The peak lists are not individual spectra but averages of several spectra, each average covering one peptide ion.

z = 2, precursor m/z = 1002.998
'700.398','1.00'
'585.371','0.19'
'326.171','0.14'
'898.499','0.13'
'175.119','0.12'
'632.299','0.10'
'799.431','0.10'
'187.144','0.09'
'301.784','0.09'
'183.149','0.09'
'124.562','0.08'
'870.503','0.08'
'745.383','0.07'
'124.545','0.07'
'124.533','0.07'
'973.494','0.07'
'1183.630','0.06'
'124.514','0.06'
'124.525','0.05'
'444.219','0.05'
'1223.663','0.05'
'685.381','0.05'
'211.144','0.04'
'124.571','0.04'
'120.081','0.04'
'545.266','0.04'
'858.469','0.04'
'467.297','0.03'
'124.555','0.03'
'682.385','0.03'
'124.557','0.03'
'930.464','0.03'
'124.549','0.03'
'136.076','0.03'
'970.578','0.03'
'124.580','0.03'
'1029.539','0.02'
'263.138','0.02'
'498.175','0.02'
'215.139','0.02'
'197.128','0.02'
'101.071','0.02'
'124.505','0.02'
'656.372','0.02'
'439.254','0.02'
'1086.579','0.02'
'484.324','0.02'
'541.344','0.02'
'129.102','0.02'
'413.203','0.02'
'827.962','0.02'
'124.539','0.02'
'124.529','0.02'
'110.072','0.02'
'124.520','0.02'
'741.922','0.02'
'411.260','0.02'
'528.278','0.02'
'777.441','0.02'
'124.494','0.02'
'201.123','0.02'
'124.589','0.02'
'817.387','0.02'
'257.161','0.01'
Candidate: IEELT(ph)GVPIDIISTGPDR
Confidence in the match: secure
Other possibilities: nothing close
Theoretical neutral mass: 2003.9817 Da; Explained intensity: 16%; Cleavages seen: 9 of 17; Protein: Adenylosuccinate synthetase (purA, P0A7D4); Residues the ladder does not order: I1-V7, G15-D17
Peak identities: 175.12 (y1), 444.22 (y4), 545.27 (y5), 632.30 (y6), 745.38 (y7), 858.47 (y8), 973.49 (y9), 1086.58 (y10), 1183.63 (y11), 215.14 (a2)

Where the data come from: Material from Escherichia coli was analysed. Fragmentation | HCD.